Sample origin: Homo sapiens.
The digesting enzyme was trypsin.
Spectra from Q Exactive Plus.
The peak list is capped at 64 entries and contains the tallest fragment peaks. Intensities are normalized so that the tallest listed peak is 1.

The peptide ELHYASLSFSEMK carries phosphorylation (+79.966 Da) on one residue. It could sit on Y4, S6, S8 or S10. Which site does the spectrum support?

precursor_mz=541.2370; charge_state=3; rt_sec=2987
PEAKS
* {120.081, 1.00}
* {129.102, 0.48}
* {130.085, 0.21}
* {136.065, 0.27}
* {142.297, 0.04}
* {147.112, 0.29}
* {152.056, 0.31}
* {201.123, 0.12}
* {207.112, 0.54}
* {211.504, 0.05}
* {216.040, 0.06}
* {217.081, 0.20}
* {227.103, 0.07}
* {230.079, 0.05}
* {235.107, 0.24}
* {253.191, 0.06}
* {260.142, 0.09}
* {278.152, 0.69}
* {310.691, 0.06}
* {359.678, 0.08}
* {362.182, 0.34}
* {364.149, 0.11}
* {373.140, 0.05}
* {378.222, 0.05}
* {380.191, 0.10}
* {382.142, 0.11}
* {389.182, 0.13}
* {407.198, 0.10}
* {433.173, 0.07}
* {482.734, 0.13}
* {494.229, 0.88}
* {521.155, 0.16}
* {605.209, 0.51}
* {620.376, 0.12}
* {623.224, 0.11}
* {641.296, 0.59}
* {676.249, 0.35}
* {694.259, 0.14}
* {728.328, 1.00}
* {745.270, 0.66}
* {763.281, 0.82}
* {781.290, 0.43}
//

Modification at Y4 explains b4 at 623.224 and b5 at 694.259; modification at S6 does not. What is seen for b5 at 694.259, y6 at 728.328 and b6 at 781.290 fits Y4 and does not fit S8. A modification at Y4 accounts for y4 at 494.229, y6 at 728.328 and b6 at 781.290, whereas one at S10 does not. The peptide is ELHY(ph)ASLSFSEMK, with the modification on Y4.

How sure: 99%
Identified fragments: imm(F) 120.081; y1-H2O 129.102; y1-NH3 130.085; y1 147.112; int. SL 201.123; int. SF-CO 207.112; imm(Y(ph)) 216.040; int. SE 217.081; int. SF 235.107; y2-H2O 260.142; y2 278.152; b3-H2O 362.182; int. FSE 364.149; b3 380.191; b6-H2O^2 382.142; y3-H2O 389.182; y3 407.198; y4 494.229; b4-H2O 605.209; b4 623.224; y5 641.296; b5-H2O 676.249; b5 694.259; y6 728.328; b6-H2O 763.281; b6 781.290